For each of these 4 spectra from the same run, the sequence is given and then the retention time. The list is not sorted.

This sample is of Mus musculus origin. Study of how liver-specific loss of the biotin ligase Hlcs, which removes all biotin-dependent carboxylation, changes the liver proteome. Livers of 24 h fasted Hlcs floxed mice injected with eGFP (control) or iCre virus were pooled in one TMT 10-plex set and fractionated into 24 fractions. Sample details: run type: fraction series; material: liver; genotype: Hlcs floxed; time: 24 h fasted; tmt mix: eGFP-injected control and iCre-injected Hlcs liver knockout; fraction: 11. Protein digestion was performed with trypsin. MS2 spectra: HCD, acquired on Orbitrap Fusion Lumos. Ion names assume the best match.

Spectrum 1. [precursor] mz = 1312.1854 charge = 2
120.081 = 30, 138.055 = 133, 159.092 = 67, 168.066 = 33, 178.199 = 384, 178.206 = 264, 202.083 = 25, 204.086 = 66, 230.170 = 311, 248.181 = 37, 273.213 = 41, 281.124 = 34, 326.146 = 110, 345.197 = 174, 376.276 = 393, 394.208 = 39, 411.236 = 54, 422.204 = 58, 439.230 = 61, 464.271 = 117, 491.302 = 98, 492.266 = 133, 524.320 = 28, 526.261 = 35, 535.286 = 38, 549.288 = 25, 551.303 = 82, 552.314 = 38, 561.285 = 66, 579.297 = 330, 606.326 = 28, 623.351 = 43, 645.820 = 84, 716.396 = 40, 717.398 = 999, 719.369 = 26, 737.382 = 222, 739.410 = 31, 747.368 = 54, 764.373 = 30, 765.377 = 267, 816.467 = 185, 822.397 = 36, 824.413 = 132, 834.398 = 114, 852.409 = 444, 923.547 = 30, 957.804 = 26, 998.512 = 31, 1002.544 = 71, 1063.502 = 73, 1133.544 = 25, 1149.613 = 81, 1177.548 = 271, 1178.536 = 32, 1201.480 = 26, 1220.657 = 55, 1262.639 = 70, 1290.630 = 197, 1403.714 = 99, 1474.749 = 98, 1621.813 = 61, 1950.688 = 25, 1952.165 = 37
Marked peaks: 376.276: y1 +K(tmt); 491.302: y2 +D; 717.398: y4 +PE; 816.467: y5 +V; 1002.544: y6 +W; 1149.613: y7 +F; 1220.657: y8 +A; 345.197: b1 +(tmt)-D; 492.266: b2 +F; 579.297: b3 +S; 765.377: b4 +W; 852.409: b5 +S; 1063.502: b8 +PGG; 1177.548: b9 +N; 1290.630: b10 +I; 1403.714: b11 +I; 1474.749: b12 +A; 1621.813: b13 +F; 561.285: b3-H2O; 747.368: b4-H2O; 834.398: b5-H2O; 464.271: a2; 551.303: a3; 737.382: a4; 824.413: a5; 1262.639: a10; 326.146: int. PGGN; 439.230: int. PGGNI; 552.314: int. PGGNII; 120.081: immonium F; 159.092: immonium W; 230.170: intact tag
Possible identities:
1) (tmt)-DFSWSPGGNIIAFWVPEDK(tmt) (very strong)
Recorded at 80.4 min

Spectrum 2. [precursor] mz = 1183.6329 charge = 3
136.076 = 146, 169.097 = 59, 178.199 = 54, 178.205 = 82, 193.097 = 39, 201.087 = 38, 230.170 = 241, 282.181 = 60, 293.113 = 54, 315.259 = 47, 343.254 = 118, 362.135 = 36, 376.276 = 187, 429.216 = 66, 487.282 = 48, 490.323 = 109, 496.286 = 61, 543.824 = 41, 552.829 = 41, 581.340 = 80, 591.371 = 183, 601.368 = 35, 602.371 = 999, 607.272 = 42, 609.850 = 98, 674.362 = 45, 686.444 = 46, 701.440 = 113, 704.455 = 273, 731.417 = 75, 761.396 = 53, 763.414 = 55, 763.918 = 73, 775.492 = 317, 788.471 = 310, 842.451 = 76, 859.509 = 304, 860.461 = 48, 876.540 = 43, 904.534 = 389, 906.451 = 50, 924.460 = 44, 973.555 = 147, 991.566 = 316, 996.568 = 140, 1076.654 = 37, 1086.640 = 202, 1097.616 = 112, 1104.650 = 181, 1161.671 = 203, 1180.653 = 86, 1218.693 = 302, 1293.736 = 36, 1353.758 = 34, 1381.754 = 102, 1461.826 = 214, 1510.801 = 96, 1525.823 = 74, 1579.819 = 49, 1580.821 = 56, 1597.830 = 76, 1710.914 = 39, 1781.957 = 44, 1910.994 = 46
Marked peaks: 376.276: y1 +K(tmt); 602.371: y3 +PE; 701.440: y4 +V; 788.471: y5 +S; 859.509: y6 +A; 996.568: y7 +H; 1097.616: y8 +T; 1525.823: y12; 763.414: y12 2+; 343.254: b1 +(tmt)-L; 490.323: b2 +F; 591.371: b3 +T; 704.455: b4 +L; 775.492: b5 +A; 904.534: b6 +E; 991.566: b7 +S; 1104.650: b8 +L; 1161.671: b9 +G; 1218.693: b10 +G; 1381.754: b11 +Y; 1510.801: b12 +E; 1597.830: b13 +S; 1710.914: b14 +L; 1781.957: b15 +A; 1910.994: b16 +E; 1180.653: y9-CH4SO; 1293.736: y10-CH4SO; 1461.826: y12-CH4SO; 731.417: y12-CH4SO 2+; 686.444: b4-H2O; 973.555: b7-H2O; 1086.640: b8-H2O; 1579.819: b13-H2O; 315.259: a1; 876.540: a6; 1076.654: a8; 1353.758: a11; 169.097: int. PA; 201.087: int. AE; 282.181: int. LPA; 293.113: int. YE; 429.216: int. PAIM(ox); 136.076: immonium Y; 230.170: intact tag; 763.918: y12 2+ 13C; 1580.821: b13-H2O 13C
Possible identities:
1) (tmt)-LFTLAESLGGYESLAELPAIM(ox)THASVPEK(tmt) (very strong)
Recorded at 77.4 min

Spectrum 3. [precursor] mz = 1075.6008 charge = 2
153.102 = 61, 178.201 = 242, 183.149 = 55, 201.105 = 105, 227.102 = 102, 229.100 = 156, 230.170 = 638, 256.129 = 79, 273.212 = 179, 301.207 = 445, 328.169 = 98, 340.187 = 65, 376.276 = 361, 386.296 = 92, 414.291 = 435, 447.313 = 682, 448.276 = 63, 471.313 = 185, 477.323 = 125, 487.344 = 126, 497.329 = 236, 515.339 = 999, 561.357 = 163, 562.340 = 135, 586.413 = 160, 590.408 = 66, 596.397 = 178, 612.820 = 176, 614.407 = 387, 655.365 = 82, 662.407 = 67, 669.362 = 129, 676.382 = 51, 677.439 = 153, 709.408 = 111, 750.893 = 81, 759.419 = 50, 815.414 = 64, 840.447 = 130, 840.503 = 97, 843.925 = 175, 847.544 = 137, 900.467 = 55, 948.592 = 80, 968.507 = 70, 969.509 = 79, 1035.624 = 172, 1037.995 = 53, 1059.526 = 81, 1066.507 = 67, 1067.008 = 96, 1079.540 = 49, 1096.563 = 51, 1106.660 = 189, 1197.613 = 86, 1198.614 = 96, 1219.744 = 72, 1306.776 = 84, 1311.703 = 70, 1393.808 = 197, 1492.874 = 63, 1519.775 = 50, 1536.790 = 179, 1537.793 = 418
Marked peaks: 376.276: y1 +K(tmt); 447.313: y2 +A; 562.340: y3 +D; 709.408: y4 +F; 840.447: y5 +M; 968.507: y6 +Q; 1096.563: y7 +Q; 1197.613: y8 +T; 1536.790: y11 +PEL; 301.207: b1 +(tmt)-A; 414.291: b2 +L; 515.339: b3 +T; 614.407: b4 +V; 840.503: b6 +PE; 1079.540: y7-NH3; 1519.775: y11-NH3; 497.329: b3-H2O; 596.397: b4-H2O; 273.212: a1; 386.296: a2; 487.344: a3; 586.413: a4; 227.102: int. PE; 340.187: int. PEL; 230.170: intact tag; 969.509: y6 13C; 1198.614: y8 13C
Possible identities:
1) (tmt)-ALTVPELTQQMFDAK(tmt) (very strong)
Recorded at 71.3 min

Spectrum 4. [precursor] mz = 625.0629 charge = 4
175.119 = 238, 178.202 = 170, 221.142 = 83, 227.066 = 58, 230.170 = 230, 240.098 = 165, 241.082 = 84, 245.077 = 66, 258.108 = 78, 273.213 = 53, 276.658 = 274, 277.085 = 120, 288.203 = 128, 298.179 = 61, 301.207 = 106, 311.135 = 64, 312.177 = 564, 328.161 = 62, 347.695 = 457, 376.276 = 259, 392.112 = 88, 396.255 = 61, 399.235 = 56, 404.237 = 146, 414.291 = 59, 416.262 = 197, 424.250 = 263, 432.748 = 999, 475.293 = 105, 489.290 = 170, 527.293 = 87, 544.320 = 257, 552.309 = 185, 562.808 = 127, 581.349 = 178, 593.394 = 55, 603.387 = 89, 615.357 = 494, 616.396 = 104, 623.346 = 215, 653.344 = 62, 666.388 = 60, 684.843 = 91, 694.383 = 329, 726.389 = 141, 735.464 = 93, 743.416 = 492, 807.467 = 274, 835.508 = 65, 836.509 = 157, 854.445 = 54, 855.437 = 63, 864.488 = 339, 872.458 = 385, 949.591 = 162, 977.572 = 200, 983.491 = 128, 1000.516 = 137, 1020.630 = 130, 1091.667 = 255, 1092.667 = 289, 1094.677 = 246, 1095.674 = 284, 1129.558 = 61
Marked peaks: 175.119: y1 +R; 288.203: y2 +L; 416.262: y3 +Q; 544.320: y4 +Q; 615.357: y5 +A; 743.416: y6 +Q; 872.458: y7 +E; 1000.516: y8 +Q; 1129.558: y9 +E; 424.250: b2 +(tmt)-GH; 552.309: b3 +Q; 276.658: b3 2+; 623.346: b4 +A; 312.177: b4 2+; 694.383: b5 +A; 347.695: b5 2+; 807.467: b6 +L; 404.237: b6 2+; 864.488: b7 +G; 432.748: b7 2+; 977.572: b8 +L; 489.290: b8 2+; 562.808: b9 2+ +M(ox); 684.843: b11 2+ +ED; 399.235: y3-NH3; 527.293: y4-NH3; 726.389: y6-NH3; 854.445: y7-H2O; 855.437: y7-NH3; 983.491: y8-NH3; 396.255: a2; 666.388: a5; 227.066: int. ED-H2O; 240.098: int. EQ-H2O; 245.077: int. ED; 258.108: int. EQ; 277.085: int. M(ox)E; 328.161: int. QAQ; 392.112: int. M(ox)ED; 230.170: intact tag
Possible identities:
1) (tmt)-GHQAALGLM(ox)EDEQEQAQQLR (very strong)
Recorded at 42.0 min